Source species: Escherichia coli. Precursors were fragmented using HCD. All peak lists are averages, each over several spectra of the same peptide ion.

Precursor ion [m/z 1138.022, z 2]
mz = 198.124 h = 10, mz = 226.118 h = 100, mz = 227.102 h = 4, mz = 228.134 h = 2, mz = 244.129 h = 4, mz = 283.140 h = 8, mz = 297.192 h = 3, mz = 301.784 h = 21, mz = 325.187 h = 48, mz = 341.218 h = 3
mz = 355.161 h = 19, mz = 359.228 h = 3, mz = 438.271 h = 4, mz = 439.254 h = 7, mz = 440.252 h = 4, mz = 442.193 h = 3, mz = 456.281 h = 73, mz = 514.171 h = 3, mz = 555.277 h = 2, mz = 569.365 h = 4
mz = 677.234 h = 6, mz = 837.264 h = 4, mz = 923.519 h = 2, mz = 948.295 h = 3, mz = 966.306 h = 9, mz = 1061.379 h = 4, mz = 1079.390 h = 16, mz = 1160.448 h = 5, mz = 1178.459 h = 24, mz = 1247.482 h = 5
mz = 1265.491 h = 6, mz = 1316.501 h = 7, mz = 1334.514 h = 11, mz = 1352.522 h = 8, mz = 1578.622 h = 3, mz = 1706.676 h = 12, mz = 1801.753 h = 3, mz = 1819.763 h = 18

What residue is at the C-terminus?
It is leucine or isoleucine (L/I).

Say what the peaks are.
PQ-28 internal 198.124, PQ internal 226.118, PE internal 227.102, QV internal 228.134, PQV internal 325.187, y3-18 341.218, PEQ internal 355.161, y3 359.228, y4-18 438.271, y4-17 439.254, y4-17 13C 440.252, SPEQ internal 442.193, y4 456.281, b4 514.171, y5 569.365, b5 677.234, b6 837.264, y8 923.519, b7-18 948.295, b7 966.306, b8-18 1061.379, b8 1079.390, b9-18 1160.448, b9 1178.459, b10-18 1247.482, b10 1265.491, b11-18 1334.514, b11 1352.522, b13 1578.622, b14 1706.676, b15-18 1801.753, b15 1819.763

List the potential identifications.
1. EC(cam)SHYC(cam)ELVSSPEQIPQVL (confidence 0.99)